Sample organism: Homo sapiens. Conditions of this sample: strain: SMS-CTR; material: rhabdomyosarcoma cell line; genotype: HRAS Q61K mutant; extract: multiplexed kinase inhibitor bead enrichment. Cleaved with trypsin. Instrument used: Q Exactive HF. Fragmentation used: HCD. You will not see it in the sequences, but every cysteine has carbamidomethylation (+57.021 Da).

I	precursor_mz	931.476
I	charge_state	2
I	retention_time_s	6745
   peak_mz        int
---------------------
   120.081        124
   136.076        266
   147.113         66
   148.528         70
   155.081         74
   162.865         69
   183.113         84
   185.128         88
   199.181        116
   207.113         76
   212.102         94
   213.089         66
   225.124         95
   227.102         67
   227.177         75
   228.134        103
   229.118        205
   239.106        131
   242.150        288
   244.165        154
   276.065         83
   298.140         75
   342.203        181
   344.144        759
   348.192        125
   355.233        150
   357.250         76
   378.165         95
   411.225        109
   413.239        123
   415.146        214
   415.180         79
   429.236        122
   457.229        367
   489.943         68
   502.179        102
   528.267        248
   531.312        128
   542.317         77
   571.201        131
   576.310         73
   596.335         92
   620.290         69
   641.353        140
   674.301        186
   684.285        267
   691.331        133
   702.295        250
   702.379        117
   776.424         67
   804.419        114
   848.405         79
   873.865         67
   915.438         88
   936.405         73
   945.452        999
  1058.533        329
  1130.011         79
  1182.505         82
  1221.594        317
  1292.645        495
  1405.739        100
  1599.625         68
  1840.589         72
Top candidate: LDDLLAYLPSDDSSLPK 99%
Modified residues: none; Formula: C83H132N18O30; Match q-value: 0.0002; Species: Homo sapiens; Order not shown by the fragments: L1-D2, S10-D12
Peak assignments: 147.113 (y1), 244.165 (y2), 357.250 (y3), 531.312 (y5), 848.405 (y8), 945.452 (y9), 1058.533 (y10), 1221.594 (y11), 1292.645 (y12), 1405.739 (y13), 229.118 (b2), 344.144 (b3), 457.229 (b4), 641.353 (b6), 804.419 (b7), 429.236 (a4), 776.424 (a7), 185.128 (internal LA), 199.181 (internal LL-CO), 227.177 (internal LL), 342.203 (internal DLL), 348.192 (internal LAY), 413.239 (internal DLLA), 415.146 (internal PSDD), 502.179 (internal PSDDS), 136.076 (immonium Y)